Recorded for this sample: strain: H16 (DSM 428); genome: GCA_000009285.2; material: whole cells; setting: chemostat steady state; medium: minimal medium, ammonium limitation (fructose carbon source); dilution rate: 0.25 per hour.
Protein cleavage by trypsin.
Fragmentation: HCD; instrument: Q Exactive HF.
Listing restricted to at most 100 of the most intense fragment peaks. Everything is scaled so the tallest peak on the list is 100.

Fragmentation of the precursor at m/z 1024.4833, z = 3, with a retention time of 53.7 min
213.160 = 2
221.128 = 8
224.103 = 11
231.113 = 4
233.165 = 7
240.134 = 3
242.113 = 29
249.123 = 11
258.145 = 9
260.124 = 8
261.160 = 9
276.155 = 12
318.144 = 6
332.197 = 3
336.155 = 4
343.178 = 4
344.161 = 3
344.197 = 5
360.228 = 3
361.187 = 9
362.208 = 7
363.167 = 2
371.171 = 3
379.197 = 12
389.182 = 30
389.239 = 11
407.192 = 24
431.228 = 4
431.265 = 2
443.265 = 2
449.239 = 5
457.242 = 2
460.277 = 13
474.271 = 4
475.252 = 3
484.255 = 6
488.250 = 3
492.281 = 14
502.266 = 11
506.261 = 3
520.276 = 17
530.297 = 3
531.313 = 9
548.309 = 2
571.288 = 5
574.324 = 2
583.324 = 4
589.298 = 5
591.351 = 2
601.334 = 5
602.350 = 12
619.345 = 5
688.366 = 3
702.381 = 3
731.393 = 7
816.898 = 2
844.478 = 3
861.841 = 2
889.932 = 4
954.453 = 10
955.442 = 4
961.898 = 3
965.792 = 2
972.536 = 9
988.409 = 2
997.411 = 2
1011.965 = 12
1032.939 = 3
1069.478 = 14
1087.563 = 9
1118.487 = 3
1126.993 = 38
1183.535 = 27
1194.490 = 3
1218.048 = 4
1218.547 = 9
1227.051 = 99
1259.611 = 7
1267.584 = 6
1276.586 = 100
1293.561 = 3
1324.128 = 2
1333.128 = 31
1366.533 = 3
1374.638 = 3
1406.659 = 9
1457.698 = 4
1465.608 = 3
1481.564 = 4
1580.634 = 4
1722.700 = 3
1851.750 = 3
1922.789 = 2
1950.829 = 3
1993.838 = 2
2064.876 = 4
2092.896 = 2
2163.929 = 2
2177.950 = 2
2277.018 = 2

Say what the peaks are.
276.155 = y2 +EK, 389.239 = y3 +I, 460.277 = y4 +A, 531.313 = y5 +A, 602.350 = y6 +A, 731.393 = y7 +E, 844.478 = y8 +L, 972.536 = y9 +Q, 1087.563 = y10 +D, 1259.611 = y12 +GD, 1374.638 = y13 +D, 889.932 = y16++ +FTR, 954.453 = y17++ +E, 1011.965 = y18++ +D, 1069.478 = y19++ +D, 1126.993 = y20++ +D, 1183.535 = y21++ +I, 1227.051 = y22++ +S, 1276.586 = y23++ +V, 1333.128 = y24++ +I, 1406.659 = y25++ +F, 260.124 = b3 +AST, 407.192 = b4 +F, 520.276 = b5 +I, 619.345 = b6 +V, 258.145 = y2-H2O, 1118.487 = y20-NH3++, 1218.048 = y22-H2O++, 1218.547 = y22-NH3++, 1267.584 = y23-H2O++, 1324.128 = y24-H2O++, 242.113 = b3-H2O, 389.182 = b4-H2O, 502.266 = b5-H2O, 601.334 = b6-H2O, 688.366 = b7-H2O, 379.197 = a4, 492.281 = a5, 591.351 = a6, 213.160 = internal IV, 221.128 = internal TF-CO, 231.113 = internal TF-H2O, 233.165 = internal FI-CO, 249.123 = internal TF, 261.160 = internal FI, 318.144 = internal STF-H2O, 336.155 = internal STF, 344.197 = internal TFI-H2O, 360.228 = internal FIV, 362.208 = internal TFI, 449.239 = internal STFI

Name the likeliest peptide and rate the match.
ASTFIVSIDDDEFTRDGDDQLEAAAIEK
Assignment confidence: 0.99

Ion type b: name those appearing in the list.
b3, b4, b5 and b6.

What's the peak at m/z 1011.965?
m/z: 1011.965 | Ion: y18++ | Description: the last 18 residues (DEFTRDGDDQLEAAAIEK), charge 2+

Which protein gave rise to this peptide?
Arginine/lysine/ornithine decarboxylase (ldcC, Q0K7L5), residues 57 to 84.